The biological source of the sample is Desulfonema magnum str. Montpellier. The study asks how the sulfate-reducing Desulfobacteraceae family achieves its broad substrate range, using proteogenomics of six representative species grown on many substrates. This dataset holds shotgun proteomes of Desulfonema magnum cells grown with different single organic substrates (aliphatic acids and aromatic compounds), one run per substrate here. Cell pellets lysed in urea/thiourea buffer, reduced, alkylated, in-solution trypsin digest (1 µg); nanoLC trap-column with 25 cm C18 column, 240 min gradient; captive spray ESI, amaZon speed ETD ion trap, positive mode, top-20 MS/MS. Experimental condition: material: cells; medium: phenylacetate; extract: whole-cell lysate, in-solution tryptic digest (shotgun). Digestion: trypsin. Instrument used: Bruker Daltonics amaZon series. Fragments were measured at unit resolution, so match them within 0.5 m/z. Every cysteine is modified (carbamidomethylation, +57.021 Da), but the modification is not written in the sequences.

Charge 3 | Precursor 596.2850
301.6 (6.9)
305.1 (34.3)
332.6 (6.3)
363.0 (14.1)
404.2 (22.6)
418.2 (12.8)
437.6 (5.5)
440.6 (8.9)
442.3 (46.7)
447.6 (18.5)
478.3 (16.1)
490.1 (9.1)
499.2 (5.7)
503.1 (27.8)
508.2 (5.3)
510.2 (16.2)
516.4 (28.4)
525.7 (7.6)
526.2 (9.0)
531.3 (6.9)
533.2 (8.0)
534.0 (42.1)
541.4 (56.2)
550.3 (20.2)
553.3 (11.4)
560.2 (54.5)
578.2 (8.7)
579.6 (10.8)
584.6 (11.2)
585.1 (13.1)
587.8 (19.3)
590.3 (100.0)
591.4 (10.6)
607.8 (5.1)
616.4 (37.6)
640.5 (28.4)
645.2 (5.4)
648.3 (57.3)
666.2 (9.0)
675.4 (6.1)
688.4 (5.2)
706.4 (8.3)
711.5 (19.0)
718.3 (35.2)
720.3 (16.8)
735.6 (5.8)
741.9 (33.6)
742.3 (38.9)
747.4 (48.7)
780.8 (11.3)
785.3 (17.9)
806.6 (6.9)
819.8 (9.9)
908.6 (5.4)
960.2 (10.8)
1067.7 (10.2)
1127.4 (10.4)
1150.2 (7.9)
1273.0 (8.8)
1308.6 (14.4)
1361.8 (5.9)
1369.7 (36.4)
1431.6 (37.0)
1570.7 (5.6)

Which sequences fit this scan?
GAVQCGFCTSGMILSAK (0.99)

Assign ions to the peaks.
y3 +SAK (305.1); y4 +L (418.2); y5 +I (531.3); y8 +SGM (806.6); y8++ (404.2); y10 +CT (1067.7); y11++ +F (607.8); y13 +CG (1431.6); y14++ +Q (780.8); b5 (516.4); b7 +GF (720.3); b8++ +C (440.6); b13 (1369.7); b14++ +L (742.3); b15++ +S (785.3); b5-NH3 (499.2); prec-H2O+++ (590.3)

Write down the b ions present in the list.
b5, b7, b8, b13, b14 and b15.

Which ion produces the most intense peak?
Ion prec-H2O+++ is the peak at m/z 590.3: the whole peptide after loss of water.

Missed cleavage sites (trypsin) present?
It has none.

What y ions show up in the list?
y3, y4, y5, y8, y10, y11, y13 and y14.